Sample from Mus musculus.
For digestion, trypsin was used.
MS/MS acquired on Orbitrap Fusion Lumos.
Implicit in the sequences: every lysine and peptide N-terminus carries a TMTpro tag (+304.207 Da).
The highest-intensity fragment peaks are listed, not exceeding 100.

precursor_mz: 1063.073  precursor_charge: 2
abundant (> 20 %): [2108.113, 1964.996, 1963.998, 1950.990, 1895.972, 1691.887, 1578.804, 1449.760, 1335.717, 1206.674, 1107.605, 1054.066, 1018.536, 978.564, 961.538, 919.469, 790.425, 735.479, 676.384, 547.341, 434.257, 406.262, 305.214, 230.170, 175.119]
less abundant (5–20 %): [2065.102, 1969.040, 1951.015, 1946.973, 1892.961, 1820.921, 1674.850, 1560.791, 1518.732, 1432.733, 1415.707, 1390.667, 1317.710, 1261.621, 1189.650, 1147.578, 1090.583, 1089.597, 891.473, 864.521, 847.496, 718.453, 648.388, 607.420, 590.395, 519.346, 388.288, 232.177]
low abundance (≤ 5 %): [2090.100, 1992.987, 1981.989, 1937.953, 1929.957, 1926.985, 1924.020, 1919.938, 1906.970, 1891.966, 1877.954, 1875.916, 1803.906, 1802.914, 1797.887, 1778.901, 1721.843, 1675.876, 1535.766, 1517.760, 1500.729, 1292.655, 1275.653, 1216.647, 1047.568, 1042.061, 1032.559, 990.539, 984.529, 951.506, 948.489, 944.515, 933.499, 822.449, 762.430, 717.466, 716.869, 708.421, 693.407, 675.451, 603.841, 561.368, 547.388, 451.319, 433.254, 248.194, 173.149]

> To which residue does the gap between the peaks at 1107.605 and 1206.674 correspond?
Measured gap 99.069 versus residue mass 99.068: a match to valine (V).

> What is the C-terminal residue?
Arginine [R].

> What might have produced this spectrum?
ELENEVENEQKR, 99%

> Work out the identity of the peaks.
y1 at 175.119, y2 at 607.420, y3 at 735.479, y4 at 864.521, y5 at 978.564, y6 at 1107.605, y7 at 1206.674, y7++ at 603.841, y8 at 1335.717, y9 at 1449.760, y10 at 1578.804, y11 at 1691.887, b1 at 434.257, b2 at 547.341, b3 at 676.384, b4 at 790.425, b5 at 919.469, b6 at 1018.536, b7 at 1147.578, b8 at 1261.621, b9 at 1390.667, b10 at 1518.732, b11 at 1951.015, y2-NH3 at 590.395, y3-H2O at 717.466, y3-NH3 at 718.453, y4-NH3 at 847.496, y5-NH3 at 961.538, y6-H2O at 1089.597, y6-NH3 at 1090.583, y7-NH3 at 1189.650, y8-H2O at 1317.710, y9-NH3 at 1432.733, y9-NH3++ at 716.869, y10-H2O at 1560.791, y11-NH3 at 1674.850, a1 at 406.262, a2 at 519.346, a3 at 648.388, a4 at 762.430, a5 at 891.473, a6 at 990.539, precursor-H2O++ at 1054.066, int. QK at 561.368, intact tag at 305.214

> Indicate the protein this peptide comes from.
Myosin-4 (Myh4, Q5SX39), residues 1825 to 1836 (not unique: other genes encoding it, 1).

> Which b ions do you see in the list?
b1, b2, b3, b4, b5, b6, b7, b8, b9, b10 and b11.

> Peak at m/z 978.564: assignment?
The ion y5 accounts for m/z 978.564: the last 5 residues (NEQKR), charge 1+.

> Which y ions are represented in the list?
y1, y2, y3, y4, y5, y6, y7, y8, y9, y10 and y11.